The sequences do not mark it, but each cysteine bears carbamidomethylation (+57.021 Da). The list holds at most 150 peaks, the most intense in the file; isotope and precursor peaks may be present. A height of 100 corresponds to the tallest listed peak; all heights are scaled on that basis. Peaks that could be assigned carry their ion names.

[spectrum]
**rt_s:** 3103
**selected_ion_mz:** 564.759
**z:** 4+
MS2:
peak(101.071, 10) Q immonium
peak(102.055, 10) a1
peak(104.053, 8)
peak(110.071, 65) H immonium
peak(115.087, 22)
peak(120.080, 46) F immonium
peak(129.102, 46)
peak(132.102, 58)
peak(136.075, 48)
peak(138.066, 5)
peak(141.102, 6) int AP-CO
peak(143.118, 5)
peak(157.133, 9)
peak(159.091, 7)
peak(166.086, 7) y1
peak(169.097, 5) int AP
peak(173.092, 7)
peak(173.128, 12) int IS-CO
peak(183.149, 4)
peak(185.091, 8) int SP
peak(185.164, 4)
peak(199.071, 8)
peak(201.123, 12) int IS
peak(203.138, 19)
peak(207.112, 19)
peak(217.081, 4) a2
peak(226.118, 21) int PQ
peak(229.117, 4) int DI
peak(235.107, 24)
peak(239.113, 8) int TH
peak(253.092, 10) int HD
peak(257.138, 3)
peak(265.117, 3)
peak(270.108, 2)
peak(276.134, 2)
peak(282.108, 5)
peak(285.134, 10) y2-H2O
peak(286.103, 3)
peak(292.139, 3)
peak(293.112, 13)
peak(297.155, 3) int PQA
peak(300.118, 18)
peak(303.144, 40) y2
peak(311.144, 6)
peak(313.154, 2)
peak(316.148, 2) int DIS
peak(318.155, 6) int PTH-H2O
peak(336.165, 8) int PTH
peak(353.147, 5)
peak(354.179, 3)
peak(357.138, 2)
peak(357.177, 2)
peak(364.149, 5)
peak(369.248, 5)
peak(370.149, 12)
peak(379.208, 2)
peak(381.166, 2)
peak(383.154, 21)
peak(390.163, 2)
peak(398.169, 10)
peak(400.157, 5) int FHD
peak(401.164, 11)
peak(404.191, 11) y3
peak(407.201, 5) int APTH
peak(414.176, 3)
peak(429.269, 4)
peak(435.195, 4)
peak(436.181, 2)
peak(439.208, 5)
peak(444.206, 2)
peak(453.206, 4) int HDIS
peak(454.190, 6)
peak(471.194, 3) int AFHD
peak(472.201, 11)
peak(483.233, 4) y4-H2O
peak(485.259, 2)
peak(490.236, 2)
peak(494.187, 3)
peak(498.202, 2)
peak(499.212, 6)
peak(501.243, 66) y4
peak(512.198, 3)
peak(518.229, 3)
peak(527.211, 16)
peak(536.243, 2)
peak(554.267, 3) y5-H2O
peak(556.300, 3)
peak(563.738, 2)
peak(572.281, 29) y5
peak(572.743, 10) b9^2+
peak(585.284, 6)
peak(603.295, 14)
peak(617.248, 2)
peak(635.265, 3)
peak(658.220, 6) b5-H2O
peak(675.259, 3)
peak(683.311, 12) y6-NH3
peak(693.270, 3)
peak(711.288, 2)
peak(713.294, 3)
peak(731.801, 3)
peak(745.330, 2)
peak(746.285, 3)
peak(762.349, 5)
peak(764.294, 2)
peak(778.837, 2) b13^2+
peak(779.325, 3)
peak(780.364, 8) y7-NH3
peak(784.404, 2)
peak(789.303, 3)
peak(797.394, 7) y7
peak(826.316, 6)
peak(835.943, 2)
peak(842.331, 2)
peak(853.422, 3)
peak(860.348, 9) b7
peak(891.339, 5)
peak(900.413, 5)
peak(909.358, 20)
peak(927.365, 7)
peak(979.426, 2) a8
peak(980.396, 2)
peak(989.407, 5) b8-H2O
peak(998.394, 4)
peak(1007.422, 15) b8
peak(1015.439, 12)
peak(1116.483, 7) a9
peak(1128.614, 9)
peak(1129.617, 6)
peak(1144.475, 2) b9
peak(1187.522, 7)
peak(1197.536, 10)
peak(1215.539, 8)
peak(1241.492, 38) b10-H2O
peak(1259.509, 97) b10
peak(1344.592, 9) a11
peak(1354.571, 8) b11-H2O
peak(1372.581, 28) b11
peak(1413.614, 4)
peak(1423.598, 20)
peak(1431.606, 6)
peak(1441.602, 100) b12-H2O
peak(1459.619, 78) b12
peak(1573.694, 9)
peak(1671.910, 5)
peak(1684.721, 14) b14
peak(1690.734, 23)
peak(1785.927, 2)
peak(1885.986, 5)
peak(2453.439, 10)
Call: EDDRCLAFHDISPQAPTHF (99%)
Modifications: only the fixed ones
Elemental formula: C98H142N28O32S
Cleavages seen: 12 of 18
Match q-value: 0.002
Protein match: Adenosine 5'-monophosphoramidase HINT1 (Hint1, P70349)
Taxon: Mus musculus
Neutral mass: 2255.007 Da

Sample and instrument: Source species: Mus musculus. There was no protease digestion in this experiment. Analysis was carried out on Q Exactive.